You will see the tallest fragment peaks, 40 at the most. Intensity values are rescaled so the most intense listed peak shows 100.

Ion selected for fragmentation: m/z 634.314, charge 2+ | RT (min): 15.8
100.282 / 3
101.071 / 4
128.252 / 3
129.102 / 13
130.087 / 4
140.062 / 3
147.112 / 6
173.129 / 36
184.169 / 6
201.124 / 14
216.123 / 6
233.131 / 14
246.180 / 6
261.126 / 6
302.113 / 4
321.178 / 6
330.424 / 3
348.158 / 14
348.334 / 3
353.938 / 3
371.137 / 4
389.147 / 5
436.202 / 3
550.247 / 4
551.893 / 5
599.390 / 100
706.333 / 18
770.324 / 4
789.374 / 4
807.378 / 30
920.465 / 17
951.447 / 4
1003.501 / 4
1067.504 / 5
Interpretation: TVM[+15.9949]LTGVNDSSK
Estimated confidence: 0.99
PTMs: oxidation on M3 | Bonds covered: 8 of 11 | Taxon: Clostridioides difficile | Residues the ladder does not order: T1-V2, G6-V7
Peak labels: 173.129 (a2), 807.378 (y8), 706.333 (y7), 920.465 (y9), 348.158 (b3), 201.124 (b2), 233.131 (M[+15.9949]L-28 internal), 129.102 (y1-18), 321.178 (y3), 261.126 (M[+15.9949]L internal), 147.112 (y1), 1067.504 (y10), 130.087 (y1-17), 789.374 (y8-18), 550.247 (y5), 1003.501 (y10-64), 436.202 (y4)

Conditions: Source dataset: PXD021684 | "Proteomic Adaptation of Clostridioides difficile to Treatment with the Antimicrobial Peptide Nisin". The sample derives from Clostridioides difficile 630. The study follows the proteome of Clostridioides difficile 630Δerm adapting to a sublethal dose of the antimicrobial peptide nisin. Cultures in three biological replicates were sampled before treatment and 90 and 180 min after nisin addition. Cytosolic and membrane-enriched fractions were analysed separately by gel-based LC-MS/MS. Enzyme used for proteolysis: trypsin. Acquired with HCD fragmentation.